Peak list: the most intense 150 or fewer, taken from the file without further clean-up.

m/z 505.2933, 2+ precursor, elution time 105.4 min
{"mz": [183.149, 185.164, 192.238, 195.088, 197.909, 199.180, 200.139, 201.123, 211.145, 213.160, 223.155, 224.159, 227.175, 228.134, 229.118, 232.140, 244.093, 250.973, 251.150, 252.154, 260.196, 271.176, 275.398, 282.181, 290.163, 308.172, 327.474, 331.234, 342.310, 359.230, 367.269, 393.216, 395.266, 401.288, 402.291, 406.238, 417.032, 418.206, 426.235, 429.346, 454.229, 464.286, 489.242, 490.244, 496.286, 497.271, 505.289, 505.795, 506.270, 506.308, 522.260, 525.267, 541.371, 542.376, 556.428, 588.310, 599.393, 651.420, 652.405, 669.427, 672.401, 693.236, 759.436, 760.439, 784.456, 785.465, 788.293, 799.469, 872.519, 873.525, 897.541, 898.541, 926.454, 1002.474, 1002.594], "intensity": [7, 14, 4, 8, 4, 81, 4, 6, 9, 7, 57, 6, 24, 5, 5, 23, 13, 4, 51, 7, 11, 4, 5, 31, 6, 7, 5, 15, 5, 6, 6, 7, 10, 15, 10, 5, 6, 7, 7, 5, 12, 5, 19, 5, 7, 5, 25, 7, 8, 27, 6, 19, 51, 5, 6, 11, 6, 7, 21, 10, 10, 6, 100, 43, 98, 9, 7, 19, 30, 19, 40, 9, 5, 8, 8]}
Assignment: HLSGVDLLR - confident, 99%
Modifications: none; Theoretical neutral mass: 1008.5716 Da; Intensity explained: 30%; Backbone bonds with an ion: 4 of 8; Protein match: Outer membrane efflux protein, putative (CT1347, Q8KCR6); Neutral mass: 1008.572 Da; Residues the ladder does not order: G4-D6, L7-R9
Explained peaks:
y3 +LLR 401.29
y6 +GVD 672.40
y7 +S 759.44
y8 +L 872.52
b2 +HL 251.15
y2-NH3 271.18
a2 223.16
prec-H2O 2+ 496.29
a2 13C 224.16
b2 13C 252.15
y7 13C 760.44
y8 13C 873.53
Probably co-isolated: ILDQPLALK (2+), giving b2 227.18, y2 260.20, y3 331.23, y5 541.37, y6 669.43, y7 784.46, y8 897.54

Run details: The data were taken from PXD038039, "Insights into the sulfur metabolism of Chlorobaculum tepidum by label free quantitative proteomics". Sample origin: Chlorobaculum tepidum TLS. Sample details: material: whole cell lysate; time: 40 hours post incubation. The protease used was trypsin. Fragmentation type: HCD.